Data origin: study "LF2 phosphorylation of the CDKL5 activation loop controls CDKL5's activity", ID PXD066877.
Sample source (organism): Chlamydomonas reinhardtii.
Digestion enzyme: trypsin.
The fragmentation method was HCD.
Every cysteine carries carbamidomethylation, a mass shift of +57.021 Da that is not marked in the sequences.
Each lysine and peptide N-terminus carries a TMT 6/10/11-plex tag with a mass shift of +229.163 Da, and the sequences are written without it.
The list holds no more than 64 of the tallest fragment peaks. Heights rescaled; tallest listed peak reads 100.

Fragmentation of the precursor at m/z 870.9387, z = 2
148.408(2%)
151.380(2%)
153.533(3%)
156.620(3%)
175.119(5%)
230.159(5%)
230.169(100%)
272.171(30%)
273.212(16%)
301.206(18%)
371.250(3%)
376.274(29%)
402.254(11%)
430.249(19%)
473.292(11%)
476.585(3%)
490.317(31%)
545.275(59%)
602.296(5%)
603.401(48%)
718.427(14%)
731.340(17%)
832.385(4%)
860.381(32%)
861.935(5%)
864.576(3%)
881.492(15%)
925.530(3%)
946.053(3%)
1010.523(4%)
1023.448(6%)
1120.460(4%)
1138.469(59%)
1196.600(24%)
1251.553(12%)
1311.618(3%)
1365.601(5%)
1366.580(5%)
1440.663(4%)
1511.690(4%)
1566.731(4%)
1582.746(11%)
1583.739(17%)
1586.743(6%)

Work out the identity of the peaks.
230.169 is whole tag | 545.275 is b3 | 1138.469 is b8 | 603.401 is y3 | 860.381 is b6 | 490.317 is y2 | 376.274 is y1 | 1196.600 is y8 | 430.249 is b2 | 301.206 is b1 | 731.340 is b5 | 273.212 is a1 | 881.492 is y5 | 718.427 is y4 | 1251.553 is b9 | 402.254 is a2 | 473.292 is y2-NH3 | 1023.448 is b7 | 602.296 is b4 | 861.935 is p-H2O 2+ | 1365.601 is b10 | 832.385 is a6 | 1010.523 is y6 | 1440.663 is y10 | 1120.460 is b8-H2O | 1311.618 is y9

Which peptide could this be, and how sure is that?
#1 AEDGEEYDINK (prob. 99%)

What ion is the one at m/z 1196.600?
Peak at m/z 1196.600, assigned y8: the last 8 residues (GEEYDINK), charge 1+.